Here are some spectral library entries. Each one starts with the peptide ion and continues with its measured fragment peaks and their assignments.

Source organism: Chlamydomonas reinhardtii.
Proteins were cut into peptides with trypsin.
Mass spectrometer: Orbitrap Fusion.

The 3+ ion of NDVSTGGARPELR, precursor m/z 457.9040
136.076,0.057 152.057,0.032 167.045,0.059
175.119,0.126(y1) 184.071,0.085 185.055,0.035
187.107,0.078(internal VS) 202.082,0.113(a2) 207.877,0.032
212.067,0.032(b2-H2O) 214.053,0.028 230.077,0.209(b2)
242.562,0.031 253.608,0.028 267.097,0.052
284.124,0.048 285.849,0.029 288.203,0.186(y2)
299.281,0.028 329.145,0.083(b3) 330.171,0.031
338.182,0.036 347.059,0.028 380.476,0.029
397.283,0.031 401.624,0.034 419.730,0.035(y8-NH3²⁺)
428.243,0.159(y8²⁺) 436.493,0.039 445.324,0.030
478.766,0.186(y9²⁺) 480.697,0.028 483.906,0.028
504.272,0.066 513.278,0.055(y10-H2O²⁺) 513.769,0.031(y10-NH3²⁺)
514.299,0.085(y4) 522.283,1.000(y10²⁺) 545.242,0.028
571.817,0.634(y11²⁺) 625.317,0.040 629.331,0.170(y12²⁺)
634.323,0.154 642.151,0.029 653.371,0.034(y5-NH3)
669.332,0.035 706.934,0.033 732.927,0.029
756.363,0.039 838.453,0.035(y8-NH3) 842.670,0.028
846.800,0.028 869.445,0.051 912.594,0.029
939.499,0.030(y9-NH3) 1010.325,0.032 1053.410,0.033
1073.224,0.029 1097.849,0.029 1150.795,0.029
1173.718,0.028 1235.579,0.031 1285.829,0.036
1333.702,0.031
Posterior probability: 99%

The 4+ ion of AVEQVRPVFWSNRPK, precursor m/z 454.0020
120.081,0.321(imm(F)) 129.066,0.100 130.065,0.104
143.118,1.000(a2) 159.092,0.682(imm(W)) 169.133,0.084
171.113,0.179(b2) 175.119,0.042 187.086,0.042
201.123,0.115 212.103,0.050 239.150,0.049
240.098,0.118(internal EQ-H2O) 244.108,0.045 244.165,0.047(y2)
254.124,0.042 258.108,0.042(internal EQ) 288.202,0.041
301.174,0.065(y5²⁺) 306.159,0.042 325.234,0.070
332.200,0.040 339.166,0.062 349.682,0.048
358.183,0.092(internal SNR) 371.703,0.066 394.214,0.097(y6²⁺)
467.748,0.097(y7²⁺) 473.247,0.052 495.267,0.246
505.282,0.052(y12³⁺) 513.277,0.046(internal EQVR) 514.309,0.179(y4)
542.294,0.330 548.299,0.253(y13³⁺) 566.310,0.042
581.322,0.043(y14³⁺) 584.314,0.043(y5-NH3) 601.341,0.847(y5)
609.307,0.092 629.344,0.051 643.859,0.184(y10²⁺)
646.351,0.042 659.325,0.054 663.392,0.074
682.408,0.046 691.389,0.209 693.394,0.256(y11²⁺)
698.358,0.056(b12-H2O²⁺) 700.362,0.062 709.399,0.140
748.912,0.077(y12-NH3²⁺) 757.423,0.215(y12²⁺) 770.394,0.050(y6-NH3)
787.420,0.425(y6) 810.464,0.084 813.439,0.044
821.943,0.225(y13²⁺) 828.473,0.058 838.456,0.171
856.468,0.148 934.490,0.120(y7) 955.535,0.046
976.329,0.043
Posterior probability: 99%

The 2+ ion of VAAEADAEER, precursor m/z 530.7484
143.118,0.448(a2) 150.782,0.156 150.785,0.143
156.173,0.115 157.065,0.101 171.113,0.542(b2)
173.092,0.156(internal AE-CO) 173.490,0.117 175.119,0.165(y1)
180.904,0.104 184.021,0.098 201.087,0.113(internal AE)
242.149,0.250(b3) 242.959,0.101 250.208,0.116
272.123,0.131(internal AAE) 272.171,0.329 284.257,0.116
304.161,0.203(y2) 357.177,0.100 360.493,0.098
362.393,0.111 365.417,0.108 375.318,0.110
411.507,0.098 416.262,0.110 426.439,0.104
433.204,0.157(y3) 433.547,0.113 491.202,0.099
491.888,0.100 497.120,0.106 504.241,0.426(y4)
520.608,0.100 521.250,0.538 619.269,0.419(y5)
626.294,0.100 653.018,0.102 667.829,0.103
674.104,0.110 690.305,0.576(y6) 701.691,0.117
713.090,0.116 721.381,0.103 721.969,0.099
751.681,0.098 779.757,0.099 802.408,0.129
805.418,0.126 818.212,0.107 819.348,0.348(y7)
831.396,0.305 832.677,0.118 838.483,0.118
883.457,0.098 890.384,1.000(y8) 919.650,0.114
920.015,0.104 923.560,0.099 946.422,0.103
961.419,0.501(y9) 991.618,0.106 1041.319,0.099
1069.654,0.105
Posterior probability: 99%

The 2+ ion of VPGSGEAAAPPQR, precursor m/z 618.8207
168.034,0.118 169.134,0.115(a2) 189.976,0.112
192.610,0.114 205.279,0.119 242.114,0.123(internal PGS)
243.969,0.118 281.688,0.114 298.046,0.113
306.220,0.112 312.413,0.112 318.492,0.122
336.595,0.116 364.695,0.122 374.188,0.117
391.678,0.134 402.401,0.128 403.638,0.116
408.458,0.129 428.178,0.134(internal PGSGE) 432.193,0.125
445.946,0.116 479.704,0.114 497.284,0.592(y4)
499.840,0.133 502.694,0.119 512.814,0.132
559.452,0.117 569.286,1.000(y12²⁺) 635.005,0.132
639.358,0.435(y6) 641.167,0.115 651.692,0.125
653.687,0.120 704.026,0.127 710.395,0.247(y7)
740.677,0.137 742.725,0.118 748.739,0.122
771.320,0.123 778.990,0.118 794.334,0.121
800.488,0.115 824.913,0.115 828.190,0.136
833.915,0.119 836.376,0.116 839.436,0.136(y8)
896.169,0.121 896.458,0.245(y9) 940.909,0.114
964.382,0.112 972.587,0.117 983.496,0.155(y10)
1025.739,0.114 1040.515,0.294(y11) 1045.097,0.120
1045.520,0.124 1053.387,0.115 1065.343,0.122
1093.775,0.130 1104.978,0.118 1120.108,0.112
1134.763,0.133
Posterior probability: 99%